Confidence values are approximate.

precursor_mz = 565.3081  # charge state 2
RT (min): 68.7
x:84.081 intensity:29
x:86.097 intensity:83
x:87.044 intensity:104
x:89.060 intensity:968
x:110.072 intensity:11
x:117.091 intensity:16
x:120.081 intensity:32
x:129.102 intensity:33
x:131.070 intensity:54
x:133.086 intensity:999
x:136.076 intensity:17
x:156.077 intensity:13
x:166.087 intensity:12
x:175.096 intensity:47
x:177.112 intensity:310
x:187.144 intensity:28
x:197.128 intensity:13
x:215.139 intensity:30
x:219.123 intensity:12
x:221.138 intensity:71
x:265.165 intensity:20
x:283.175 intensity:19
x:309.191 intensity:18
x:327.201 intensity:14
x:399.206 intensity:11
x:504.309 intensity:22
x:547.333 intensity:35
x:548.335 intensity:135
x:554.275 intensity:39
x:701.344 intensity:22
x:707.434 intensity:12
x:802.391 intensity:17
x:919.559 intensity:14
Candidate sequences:
1. LTITFPAMVH 90%
Theoretical neutral mass: 1128.6002 Da; Precursor mass error: +1.3 ppm; Neutral mass: 1128.602 Da; Order not fixed by the main ion series: L1-T2, P6-V9
Fragment ions: 86.097 -> immonium L/I | 554.275 -> y5 | 120.081 -> immonium F | 215.139 -> b2 | 187.144 -> a2 | 701.344 -> y6 | 802.391 -> y7 | 197.128 -> b2-H2O | 156.077 -> y1 | 110.072 -> immonium H

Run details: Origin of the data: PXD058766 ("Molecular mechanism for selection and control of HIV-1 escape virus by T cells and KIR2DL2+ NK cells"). Species listed for the study: Homo sapiens and Human immunodeficiency virus 1. No protease step here; the peptides were measured undigested. MS used: Q Exactive HF.